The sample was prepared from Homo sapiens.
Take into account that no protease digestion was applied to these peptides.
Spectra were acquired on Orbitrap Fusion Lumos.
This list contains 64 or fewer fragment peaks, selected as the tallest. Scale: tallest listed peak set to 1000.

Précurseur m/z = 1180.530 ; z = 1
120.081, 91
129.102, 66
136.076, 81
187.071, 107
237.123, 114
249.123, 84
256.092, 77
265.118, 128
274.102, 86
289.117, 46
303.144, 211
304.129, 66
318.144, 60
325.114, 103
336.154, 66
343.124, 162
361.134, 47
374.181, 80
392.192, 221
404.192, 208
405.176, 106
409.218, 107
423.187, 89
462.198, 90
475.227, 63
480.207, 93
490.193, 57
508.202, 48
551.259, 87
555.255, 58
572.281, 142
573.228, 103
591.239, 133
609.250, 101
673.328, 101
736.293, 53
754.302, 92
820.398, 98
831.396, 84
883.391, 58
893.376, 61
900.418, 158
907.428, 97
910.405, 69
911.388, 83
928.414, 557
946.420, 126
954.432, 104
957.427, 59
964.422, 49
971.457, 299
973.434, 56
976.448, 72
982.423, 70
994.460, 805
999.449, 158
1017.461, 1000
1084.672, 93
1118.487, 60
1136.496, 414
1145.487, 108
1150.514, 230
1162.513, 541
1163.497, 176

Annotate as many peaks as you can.
y3 +RAY = 409.218, y4 +Y = 572.281, y5 +T = 673.328, y6 +F = 820.398, y7 +S = 907.428, y8 +S = 994.460, b2 +GE = 187.071, b3 +S = 274.102, b4 +S = 361.134, b5 +F = 508.202, b6 +T = 609.250, b8 +YR = 928.414, b9 +A = 999.449, y8-H2O = 976.448, b5-H2O = 490.193, b6-H2O = 591.239, b7-H2O = 754.302, b8-H2O = 910.405, b8-NH3 = 911.388, b9-NH3 = 982.423, a5 = 480.207, a8 = 900.418, a9 = 971.457, prec-H2O = 1162.513, prec-NH3 = 1163.497, internal TY-CO = 237.123, internal FT = 249.123, internal TY = 265.118, internal SFT-H2O = 318.144, internal SFT = 336.154, internal SSFT = 423.187, Imm-F = 120.081, Imm-Y = 136.076

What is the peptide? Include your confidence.
GESSFTYRAY (confident, 99%)

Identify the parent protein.
Protein SCAF11 (SCAF11, Q99590), residues 201 to 210.

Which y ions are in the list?
y3, y4, y5, y6, y7 and y8.

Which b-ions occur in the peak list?
b2, b3, b4, b5, b6, b8 and b9.